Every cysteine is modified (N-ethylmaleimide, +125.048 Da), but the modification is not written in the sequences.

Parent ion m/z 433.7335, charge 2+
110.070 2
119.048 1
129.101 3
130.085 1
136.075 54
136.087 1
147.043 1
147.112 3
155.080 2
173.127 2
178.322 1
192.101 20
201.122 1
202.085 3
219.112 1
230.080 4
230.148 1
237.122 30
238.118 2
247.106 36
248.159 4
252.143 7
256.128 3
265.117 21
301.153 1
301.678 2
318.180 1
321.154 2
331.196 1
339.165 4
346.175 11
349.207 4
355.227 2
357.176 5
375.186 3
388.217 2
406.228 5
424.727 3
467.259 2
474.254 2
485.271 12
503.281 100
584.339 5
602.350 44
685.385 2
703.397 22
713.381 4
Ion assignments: y1 (147.11); y2 (248.16); y3 (349.21); y4 (406.23); y5 (503.28); y5²⁺ (252.14); y6 (602.35); y6²⁺ (301.68); y7 (703.40); b2 (265.12); y1-H2O (129.10); y1-NH3 (130.09); y2-H2O (230.15); y3-H2O (331.20); y4-H2O (388.22); y5-H2O (485.27); y6-H2O (584.34); y7-H2O (685.39); b2-H2O (247.11); b3-H2O (346.18); a2 (237.12); precursor-H2O²⁺ (424.73); int(PG) (155.08); int(TV-CO) (173.13); int(TV) (201.12); int(PGT-H2O) (238.12); int(PGT) (256.13); int(PGTT) (357.18); immonium Y (136.08)
First choice: YTVPGTTK, probability 0.99
Modifications: none
Chemical formula: C39H63N9O13
Theoretical neutral mass: 865.4545 Da
Mass error: -2.4 ppm
Explained intensity: 87%
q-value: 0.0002
Order not shown by the fragments: none

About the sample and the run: The study covers Yarrowia lipolytica and Rhodotorula toruloides. Experimental condition: strain: IFO0880; material: cells; method: label-free data-dependent acquisition, Orbitrap Fusion Lumos. Digest: trypsin. Ion dissociation was performed by HCD.